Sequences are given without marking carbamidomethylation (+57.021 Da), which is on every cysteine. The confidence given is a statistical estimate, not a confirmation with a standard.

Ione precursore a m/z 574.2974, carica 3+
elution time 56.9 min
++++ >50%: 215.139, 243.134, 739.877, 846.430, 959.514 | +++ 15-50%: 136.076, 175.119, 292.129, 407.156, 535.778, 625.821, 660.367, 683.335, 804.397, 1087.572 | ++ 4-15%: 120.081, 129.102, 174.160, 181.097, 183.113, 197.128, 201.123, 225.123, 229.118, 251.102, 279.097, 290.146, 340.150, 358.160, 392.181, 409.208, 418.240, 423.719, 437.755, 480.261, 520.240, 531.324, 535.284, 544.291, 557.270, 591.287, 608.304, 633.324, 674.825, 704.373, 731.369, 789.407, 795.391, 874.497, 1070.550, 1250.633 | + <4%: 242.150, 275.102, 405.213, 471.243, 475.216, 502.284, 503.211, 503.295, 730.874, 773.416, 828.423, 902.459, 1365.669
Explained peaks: 136.08 is immonium Y | 175.12 is y1 | 201.12 is int LD-CO | 215.14 is a2 | 225.12 is b2-H2O | 229.12 is int LD | 242.15 is int QL | 243.13 is b2 | 251.10 is int DY-CO | 279.10 is int DY | 290.15 is y2 | 292.13 is int YQ | 340.15 is int ELD-H2O | 358.16 is int ELD | 392.18 is int LDY | 405.21 is int YQL | 407.16 is int DYQ | 418.24 is y3 | 423.72 is y7++ | 471.24 is b4 | 480.26 is y8++ | 520.24 is int LDYQ | 531.32 is y4 | 535.28 is y9-H2O++ | 535.78 is y9-NH3++ | 544.29 is y9++ | 625.82 is y10++ | 660.37 is y5 | 674.83 is y11-NH3++ | 683.34 is y11++ | 730.87 is y12-H2O++ | 731.37 is y12-NH3++ | 739.88 is y12++ | 789.41 is y6 | 795.39 is y13-H2O++ | 804.40 is y13++ | 828.42 is y7-H2O | 846.43 is y7 | 959.51 is y8 | 1070.55 is y9-NH3 | 1087.57 is y9 | 1250.63 is y10 | 1365.67 is y11
Candidates, best first:
* LELDYQLGEEIKDR (secure, 99%)
PTMs: none; Monoisotopic mass: 1719.8679 Da; Precursor mass error: +1.4 ppm; Bonds covered: 13 of 13; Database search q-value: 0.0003; Neutral mass: 1719.870 Da

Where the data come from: The sample was obtained from Candida albicans. Sample details: strain: SC5314; material: biofilm-derived extracellular vesicles; medium: RPMI 1640 with HEPES; time: 48 h biofilm growth. Enzyme used for proteolysis: trypsin. Instrument used: Q Exactive HF.